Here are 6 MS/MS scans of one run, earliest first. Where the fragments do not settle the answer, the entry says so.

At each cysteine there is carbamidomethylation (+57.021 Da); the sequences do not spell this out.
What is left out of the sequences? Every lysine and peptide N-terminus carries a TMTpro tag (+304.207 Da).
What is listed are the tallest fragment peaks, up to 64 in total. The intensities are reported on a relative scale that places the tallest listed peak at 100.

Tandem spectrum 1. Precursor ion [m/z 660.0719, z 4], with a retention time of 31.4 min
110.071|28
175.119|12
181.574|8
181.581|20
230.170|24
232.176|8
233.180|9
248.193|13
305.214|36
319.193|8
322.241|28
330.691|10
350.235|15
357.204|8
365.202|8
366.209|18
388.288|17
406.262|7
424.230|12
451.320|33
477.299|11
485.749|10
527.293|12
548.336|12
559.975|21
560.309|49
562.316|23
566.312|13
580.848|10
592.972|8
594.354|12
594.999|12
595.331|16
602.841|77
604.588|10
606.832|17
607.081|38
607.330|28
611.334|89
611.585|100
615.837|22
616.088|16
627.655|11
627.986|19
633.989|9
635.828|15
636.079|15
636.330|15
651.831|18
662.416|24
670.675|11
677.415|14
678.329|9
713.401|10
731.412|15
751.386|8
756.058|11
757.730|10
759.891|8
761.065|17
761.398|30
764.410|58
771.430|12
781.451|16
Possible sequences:
- TAATDHS(+79.97)LGDS(+79.97)RRQPEK, probability 0.90
Mods: phosphorylation on S7 and phosphorylation on S11 | Calculated monoisotopic mass: 2636.2606 Da | Share of listed intensity explained: 16%
Interpreted peaks:
110.071|28 [imm. H]
175.119|12 [unassigned]
181.574|8 [unassigned]
181.581|20 [unassigned]
230.170|24 [unassigned]
232.176|8 [unassigned]
233.180|9 [unassigned]
248.193|13 [unassigned]
305.214|36 [intact tag]
319.193|8 [unassigned]
322.241|28 [unassigned]
330.691|10 [unassigned]
350.235|15 [unassigned]
357.204|8 [unassigned]
365.202|8 [unassigned]
366.209|18 [unassigned]
388.288|17 [unassigned]
406.262|7 [b1]
424.230|12 [unassigned]
451.320|33 [y1]
477.299|11 [b2]
485.749|10 [b7-H3PO4^2+]
527.293|12 [unassigned]
548.336|12 [b3]
559.975|21 [unassigned]
560.309|49 [unassigned]
562.316|23 [unassigned]
566.312|13 [unassigned]
580.848|10 [unassigned]
592.972|8 [unassigned]
594.354|12 [unassigned]
594.999|12 [unassigned]
595.331|16 [unassigned]
602.841|77 [unassigned]
604.588|10 [unassigned]
606.832|17 [unassigned]
607.081|38 [unassigned]
607.330|28 [unassigned]
611.334|89 [unassigned]
611.585|100 [unassigned]
615.837|22 [unassigned]
616.088|16 [unassigned]
627.655|11 [unassigned]
627.986|19 [unassigned]
633.989|9 [unassigned]
635.828|15 [unassigned]
636.079|15 [unassigned]
636.330|15 [unassigned]
651.831|18 [unassigned]
662.416|24 [unassigned]
670.675|11 [unassigned]
677.415|14 [y3]
678.329|9 [unassigned]
713.401|10 [unassigned]
731.412|15 [unassigned]
751.386|8 [unassigned]
756.058|11 [unassigned]
757.730|10 [unassigned]
759.891|8 [unassigned]
761.065|17 [unassigned]
761.398|30 [unassigned]
764.410|58 [b5]
771.430|12 [unassigned]
781.451|16 [unassigned]

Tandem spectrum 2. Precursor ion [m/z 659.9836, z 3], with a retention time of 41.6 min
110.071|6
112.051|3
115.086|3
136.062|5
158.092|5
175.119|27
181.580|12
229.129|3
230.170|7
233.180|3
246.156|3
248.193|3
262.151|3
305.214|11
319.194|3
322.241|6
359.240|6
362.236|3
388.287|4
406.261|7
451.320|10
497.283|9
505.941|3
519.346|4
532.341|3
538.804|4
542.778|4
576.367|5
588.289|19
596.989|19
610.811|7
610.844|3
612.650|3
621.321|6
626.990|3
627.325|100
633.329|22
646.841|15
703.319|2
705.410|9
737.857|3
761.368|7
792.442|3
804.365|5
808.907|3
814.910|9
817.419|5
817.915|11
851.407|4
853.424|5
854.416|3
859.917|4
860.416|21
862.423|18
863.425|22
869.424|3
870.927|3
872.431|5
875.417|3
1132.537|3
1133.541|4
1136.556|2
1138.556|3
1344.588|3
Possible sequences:
- TLGESQRTDCS(+79.97)LAR, probability 0.99
Mods: phosphorylation on S11 | Calculated monoisotopic mass: 1976.9311 Da | Share of listed intensity explained: 48% | Protein: SLIT-ROBO Rho GTPase-activating protein 2 (Srgap2, Q91Z67)
Interpreted peaks:
110.071|6 [unassigned]
112.051|3 [unassigned]
115.086|3 [unassigned]
136.062|5 [unassigned]
158.092|5 [y1-NH3]
175.119|27 [y1]
181.580|12 [unassigned]
229.129|3 [y2-NH3]
230.170|7 [unassigned]
233.180|3 [unassigned]
246.156|3 [y2]
248.193|3 [unassigned]
262.151|3 [unassigned]
305.214|11 [intact tag]
319.194|3 [unassigned]
322.241|6 [unassigned]
359.240|6 [y3]
362.236|3 [unassigned]
388.287|4 [unassigned]
406.261|7 [b1]
451.320|10 [unassigned]
497.283|9 [unassigned]
505.941|3 [unassigned]
519.346|4 [b2]
532.341|3 [unassigned]
538.804|4 [b7^2+]
542.778|4 [unassigned]
576.367|5 [b3]
588.289|19 [y5-H3PO4]
596.989|19 [unassigned]
610.811|7 [unassigned]
610.844|3 [unassigned]
612.650|3 [unassigned]
621.321|6 [unassigned]
626.990|3 [unassigned]
627.325|100 [prec-H3PO4^3+]
633.329|22 [unassigned]
646.841|15 [b9^2+]
703.319|2 [y6-H3PO4]
705.410|9 [b4]
737.857|3 [y13-H3PO4^2+]
761.368|7 [b11-H3PO4^2+]
792.442|3 [b5]
804.365|5 [y7-H3PO4]
808.907|3 [unassigned]
814.910|9 [unassigned]
817.419|5 [unassigned]
817.915|11 [b12-H3PO4^2+]
851.407|4 [unassigned]
853.424|5 [b13-H3PO4^2+]
854.416|3 [unassigned]
859.917|4 [unassigned]
860.416|21 [unassigned]
862.423|18 [unassigned]
863.425|22 [unassigned]
869.424|3 [unassigned]
870.927|3 [unassigned]
872.431|5 [unassigned]
875.417|3 [unassigned]
1132.537|3 [unassigned]
1133.541|4 [unassigned]
1136.556|2 [unassigned]
1138.556|3 [unassigned]
1344.588|3 [unassigned]

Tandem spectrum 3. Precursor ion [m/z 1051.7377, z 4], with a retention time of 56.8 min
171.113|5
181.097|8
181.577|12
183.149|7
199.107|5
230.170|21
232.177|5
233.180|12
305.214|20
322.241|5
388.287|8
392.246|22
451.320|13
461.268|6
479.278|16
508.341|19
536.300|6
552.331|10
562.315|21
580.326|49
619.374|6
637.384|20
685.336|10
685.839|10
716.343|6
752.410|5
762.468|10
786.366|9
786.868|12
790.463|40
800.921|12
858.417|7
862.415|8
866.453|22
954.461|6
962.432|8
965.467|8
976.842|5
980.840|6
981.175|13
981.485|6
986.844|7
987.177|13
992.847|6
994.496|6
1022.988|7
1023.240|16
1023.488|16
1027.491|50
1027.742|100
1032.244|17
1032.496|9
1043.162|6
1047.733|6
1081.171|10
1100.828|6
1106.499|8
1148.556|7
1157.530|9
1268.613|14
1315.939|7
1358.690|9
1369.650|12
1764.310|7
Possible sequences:
- SSTPLPTVSSSAENTRQNGSNDSDRYS(+79.97)DNDEGK, probability 0.65
- SSTPLPTVSSSAENTRQNGSNDS(+79.97)DRYSDNDEGK, probability 0.10
The doubt is over which residue is modified.
Interpreted peaks (top candidate):
171.113|5 [unassigned]
181.097|8 [unassigned]
181.577|12 [unassigned]
183.149|7 [unassigned]
199.107|5 [unassigned]
230.170|21 [unassigned]
232.177|5 [unassigned]
233.180|12 [unassigned]
305.214|20 [intact tag]
322.241|5 [unassigned]
388.287|8 [unassigned]
392.246|22 [b1]
451.320|13 [y1]
461.268|6 [b2-H2O]
479.278|16 [b2]
508.341|19 [y2]
536.300|6 [unassigned]
552.331|10 [a3]
562.315|21 [b3-H2O]
580.326|49 [b3]
619.374|6 [y3-H2O]
637.384|20 [y3]
685.336|10 [y9-H3PO4^2+]
685.839|10 [y9-H3PO4^2+ M+1]
716.343|6 [unassigned]
752.410|5 [y4]
762.468|10 [a5]
786.366|9 [y11-H3PO4^2+]
786.868|12 [y11-H3PO4^2+ M+1]
790.463|40 [b5]
800.921|12 [unassigned]
858.417|7 [unassigned]
862.415|8 [unassigned]
866.453|22 [y5]
954.461|6 [unassigned]
962.432|8 [unassigned]
965.467|8 [unassigned]
976.842|5 [unassigned]
980.840|6 [unassigned]
981.175|13 [unassigned]
981.485|6 [y6]
986.844|7 [unassigned]
987.177|13 [unassigned]
992.847|6 [unassigned]
994.496|6 [unassigned]
1022.988|7 [unassigned]
1023.240|16 [unassigned]
1023.488|16 [unassigned]
1027.491|50 [unassigned]
1027.742|100 [unassigned]
1032.244|17 [unassigned]
1032.496|9 [unassigned]
1043.162|6 [unassigned]
1047.733|6 [unassigned]
1081.171|10 [unassigned]
1100.828|6 [unassigned]
1106.499|8 [unassigned]
1148.556|7 [unassigned]
1157.530|9 [unassigned]
1268.613|14 [unassigned]
1315.939|7 [unassigned]
1358.690|9 [unassigned]
1369.650|12 [unassigned]
1764.310|7 [unassigned]

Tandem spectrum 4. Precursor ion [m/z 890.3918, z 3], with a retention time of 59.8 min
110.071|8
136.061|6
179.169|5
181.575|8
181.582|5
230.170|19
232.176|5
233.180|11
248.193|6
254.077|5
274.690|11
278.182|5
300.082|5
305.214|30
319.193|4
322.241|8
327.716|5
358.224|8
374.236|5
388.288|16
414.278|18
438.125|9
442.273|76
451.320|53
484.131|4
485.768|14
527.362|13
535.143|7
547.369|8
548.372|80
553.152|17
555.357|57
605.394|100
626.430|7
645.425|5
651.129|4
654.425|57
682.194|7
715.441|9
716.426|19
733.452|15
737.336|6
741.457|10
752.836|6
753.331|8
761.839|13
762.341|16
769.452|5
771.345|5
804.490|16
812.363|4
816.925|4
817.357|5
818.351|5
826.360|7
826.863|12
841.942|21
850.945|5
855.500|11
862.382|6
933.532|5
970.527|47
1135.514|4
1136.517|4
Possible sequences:
- HIVSNDSS(+79.97)DS(+79.97)DDEAQGPK, probability 0.45
- HIVSNDS(+79.97)S(+79.97)DSDDEAQGPK, probability 0.25
- HIVSNDS(+79.97)SDS(+79.97)DDEAQGPK, probability 0.25
The doubt is over which residue is modified.
Protein: Cytosolic phospholipase A2 (Pla2g4a, P47713)
Interpreted peaks (top candidate):
110.071|8 [imm. H]
136.061|6 [unassigned]
179.169|5 [unassigned]
181.575|8 [unassigned]
181.582|5 [unassigned]
230.170|19 [unassigned]
232.176|5 [unassigned]
233.180|11 [unassigned]
248.193|6 [unassigned]
254.077|5 [unassigned]
274.690|11 [y2^2+]
278.182|5 [b2^2+]
300.082|5 [unassigned]
305.214|30 [intact tag]
319.193|4 [unassigned]
322.241|8 [unassigned]
327.716|5 [b3^2+]
358.224|8 [unassigned]
374.236|5 [unassigned]
388.288|16 [unassigned]
414.278|18 [a1]
438.125|9 [unassigned]
442.273|76 [b1]
451.320|53 [y1]
484.131|4 [unassigned]
485.768|14 [b6^2+]
527.362|13 [a2]
535.143|7 [unassigned]
547.369|8 [unassigned]
548.372|80 [y2]
553.152|17 [unassigned]
555.357|57 [b2]
605.394|100 [y3]
626.430|7 [a3]
645.425|5 [unassigned]
651.129|4 [unassigned]
654.425|57 [b3]
682.194|7 [unassigned]
715.441|9 [y4-H2O]
716.426|19 [y4-NH3]
733.452|15 [y4]
737.336|6 [unassigned]
741.457|10 [b4]
752.836|6 [unassigned]
753.331|8 [unassigned]
761.839|13 [unassigned]
762.341|16 [unassigned]
769.452|5 [unassigned]
771.345|5 [unassigned]
804.490|16 [y5]
812.363|4 [unassigned]
816.925|4 [unassigned]
817.357|5 [unassigned]
818.351|5 [unassigned]
826.360|7 [unassigned]
826.863|12 [unassigned]
841.942|21 [unassigned]
850.945|5 [unassigned]
855.500|11 [b5]
862.382|6 [unassigned]
933.532|5 [y6]
970.527|47 [b6]
1135.514|4 [unassigned]
1136.517|4 [unassigned]

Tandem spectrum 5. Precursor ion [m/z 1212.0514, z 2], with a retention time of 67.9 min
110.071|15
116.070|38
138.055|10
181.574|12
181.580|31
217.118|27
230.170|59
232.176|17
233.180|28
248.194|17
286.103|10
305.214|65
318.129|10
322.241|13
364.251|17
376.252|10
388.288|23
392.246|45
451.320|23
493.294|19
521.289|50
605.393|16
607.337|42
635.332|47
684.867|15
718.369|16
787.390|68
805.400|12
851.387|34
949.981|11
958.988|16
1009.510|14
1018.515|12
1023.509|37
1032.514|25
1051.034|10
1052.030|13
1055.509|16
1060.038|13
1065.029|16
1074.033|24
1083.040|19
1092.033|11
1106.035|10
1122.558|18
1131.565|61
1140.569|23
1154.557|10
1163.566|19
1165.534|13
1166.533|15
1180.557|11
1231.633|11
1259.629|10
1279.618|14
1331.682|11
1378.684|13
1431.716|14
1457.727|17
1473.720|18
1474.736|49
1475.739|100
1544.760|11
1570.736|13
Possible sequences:
- SENM(+15.99)S(+79.97)PVLRDSTVSSSETP, probability 0.90
Mods: oxidation on M4 and phosphorylation on S5 | Calculated monoisotopic mass: 2422.0896 Da | Share of listed intensity explained: 34% | Protein: FAS-associated death domain protein (Fadd, Q61160)
Interpreted peaks:
110.071|15 [unassigned]
116.070|38 [y1]
138.055|10 [unassigned]
181.574|12 [unassigned]
181.580|31 [unassigned]
217.118|27 [y2]
230.170|59 [unassigned]
232.176|17 [unassigned]
233.180|28 [unassigned]
248.194|17 [unassigned]
286.103|10 [unassigned]
305.214|65 [intact tag]
318.129|10 [SET internal]
322.241|13 [unassigned]
364.251|17 [a1]
376.252|10 [unassigned]
388.288|23 [unassigned]
392.246|45 [b1]
451.320|23 [unassigned]
493.294|19 [a2]
521.289|50 [b2]
605.393|16 [unassigned]
607.337|42 [a3]
635.332|47 [b3]
684.867|15 [unassigned]
718.369|16 [b4-CH4SO]
787.390|68 [unassigned]
805.400|12 [unassigned]
851.387|34 [b5-H3PO4]
949.981|11 [unassigned]
958.988|16 [unassigned]
1009.510|14 [unassigned]
1018.515|12 [unassigned]
1023.509|37 [unassigned]
1032.514|25 [unassigned]
1051.034|10 [unassigned]
1052.030|13 [unassigned]
1055.509|16 [unassigned]
1060.038|13 [unassigned]
1065.029|16 [unassigned]
1074.033|24 [unassigned]
1083.040|19 [unassigned]
1092.033|11 [unassigned]
1106.035|10 [unassigned]
1122.558|18 [unassigned]
1131.565|61 [unassigned]
1140.569|23 [unassigned]
1154.557|10 [unassigned]
1163.566|19 [unassigned]
1165.534|13 [y11]
1166.533|15 [y11 M+1]
1180.557|11 [unassigned]
1231.633|11 [unassigned]
1259.629|10 [unassigned]
1279.618|14 [unassigned]
1331.682|11 [unassigned]
1378.684|13 [unassigned]
1431.716|14 [b10-H3PO4]
1457.727|17 [unassigned]
1473.720|18 [unassigned]
1474.736|49 [y14]
1475.739|100 [unassigned]
1544.760|11 [unassigned]
1570.736|13 [unassigned]

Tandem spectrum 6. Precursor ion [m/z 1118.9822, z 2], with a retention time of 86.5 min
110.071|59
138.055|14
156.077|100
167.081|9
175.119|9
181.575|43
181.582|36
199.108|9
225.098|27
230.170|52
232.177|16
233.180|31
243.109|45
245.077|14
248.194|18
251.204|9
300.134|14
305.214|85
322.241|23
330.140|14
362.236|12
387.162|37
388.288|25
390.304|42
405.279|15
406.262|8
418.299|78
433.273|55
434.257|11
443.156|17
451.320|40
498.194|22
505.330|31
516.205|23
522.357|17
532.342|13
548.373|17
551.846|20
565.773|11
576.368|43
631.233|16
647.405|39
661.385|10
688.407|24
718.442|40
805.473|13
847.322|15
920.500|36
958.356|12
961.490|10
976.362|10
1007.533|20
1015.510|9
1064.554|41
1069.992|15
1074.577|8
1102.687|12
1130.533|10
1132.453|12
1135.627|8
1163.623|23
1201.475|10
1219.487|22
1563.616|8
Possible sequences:
- ISAAASDSGVES(+79.97)FDEGSSH, probability 0.99
Mods: phosphorylation on S12 | Calculated monoisotopic mass: 2235.9494 Da | Share of listed intensity explained: 60% | Protein: Epidermal growth factor receptor kinase substrate 8 (Eps8, Q08509)
Interpreted peaks:
110.071|59 [imm. H]
138.055|14 [unassigned]
156.077|100 [y1]
167.081|9 [unassigned]
175.119|9 [unassigned]
181.575|43 [unassigned]
181.582|36 [unassigned]
199.108|9 [unassigned]
225.098|27 [y2-H2O]
230.170|52 [unassigned]
232.177|16 [unassigned]
233.180|31 [unassigned]
243.109|45 [y2]
245.077|14 [DE internal]
248.194|18 [unassigned]
251.204|9 [unassigned]
300.134|14 [unassigned]
305.214|85 [intact tag]
322.241|23 [unassigned]
330.140|14 [y3]
362.236|12 [unassigned]
387.162|37 [y4]
388.288|25 [unassigned]
390.304|42 [a1]
405.279|15 [unassigned]
406.262|8 [unassigned]
418.299|78 [b1]
433.273|55 [unassigned]
434.257|11 [unassigned]
443.156|17 [unassigned]
451.320|40 [unassigned]
498.194|22 [y5-H2O]
505.330|31 [b2]
516.205|23 [y5]
522.357|17 [unassigned]
532.342|13 [unassigned]
548.373|17 [a3]
551.846|20 [unassigned]
565.773|11 [unassigned]
576.368|43 [b3]
631.233|16 [y6]
647.405|39 [b4]
661.385|10 [unassigned]
688.407|24 [unassigned]
718.442|40 [b5]
805.473|13 [b6]
847.322|15 [y8-H3PO4]
920.500|36 [b7]
958.356|12 [unassigned]
961.490|10 [unassigned]
976.362|10 [y9-H3PO4]
1007.533|20 [b8]
1015.510|9 [unassigned]
1064.554|41 [b9]
1069.992|15 [prec-H3PO4^2+]
1074.577|8 [unassigned]
1102.687|12 [unassigned]
1130.533|10 [unassigned]
1132.453|12 [y11-H3PO4]
1135.627|8 [a10]
1163.623|23 [b10]
1201.475|10 [unassigned]
1219.487|22 [y12-H3PO4]
1563.616|8 [y16-H3PO4]

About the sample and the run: Sample species: Mus musculus. Sample conditions: material: bone marrow-derived macrophages. Digestion protease: trypsin. Peptides were fragmented with HCD and the spectra were recorded on Orbitrap Eclipse.